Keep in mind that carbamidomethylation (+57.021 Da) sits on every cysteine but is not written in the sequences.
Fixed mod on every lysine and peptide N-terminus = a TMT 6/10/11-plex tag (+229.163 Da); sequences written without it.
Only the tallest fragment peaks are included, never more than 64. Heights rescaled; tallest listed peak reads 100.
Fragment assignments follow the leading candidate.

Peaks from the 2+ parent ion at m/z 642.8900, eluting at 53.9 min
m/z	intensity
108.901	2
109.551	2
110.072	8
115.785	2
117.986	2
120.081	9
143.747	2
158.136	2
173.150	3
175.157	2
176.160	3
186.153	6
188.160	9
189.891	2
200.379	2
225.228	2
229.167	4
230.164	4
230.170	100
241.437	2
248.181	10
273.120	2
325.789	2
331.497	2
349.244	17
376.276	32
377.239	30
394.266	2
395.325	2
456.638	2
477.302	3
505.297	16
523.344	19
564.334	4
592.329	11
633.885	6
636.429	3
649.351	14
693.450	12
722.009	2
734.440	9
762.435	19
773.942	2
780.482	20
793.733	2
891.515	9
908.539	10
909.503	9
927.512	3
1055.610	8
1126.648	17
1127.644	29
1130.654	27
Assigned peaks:
ion	m/z
imm(F)	120.081
cleaved tag	230.170
int. QSG	273.120
a1	349.244
y1	376.276
b1	377.239
a2	477.302
b2	505.297
y2	523.344
a3	564.334
b3	592.329
precursor-H2O++	633.885
y3	636.429
b4	649.351
y4	693.450
a5	734.440
b5	762.435
y5	780.482
y6-NH3	891.515
y6	908.539
b6	909.503
Peptide candidates:
* FQSGLFK [firm, 99%]
Mods: only the fixed ones
Formula: C56[13C]8H99N11[15N]2O14
Mass error: +0.9 ppm
Intensity explained: 68%
Bond coverage: 6 of 6
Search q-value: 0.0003
Species: Mus musculus
Measured neutral mass: 1283.765 Da

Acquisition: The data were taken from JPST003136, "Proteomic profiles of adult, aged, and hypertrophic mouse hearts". The sample derives from Mus musculus. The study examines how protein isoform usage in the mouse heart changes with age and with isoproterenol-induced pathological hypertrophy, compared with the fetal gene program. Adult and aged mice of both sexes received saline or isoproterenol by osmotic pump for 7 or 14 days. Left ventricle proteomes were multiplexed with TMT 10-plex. The digest was prepared with trypsin. Acquired on Q Exactive with HCD.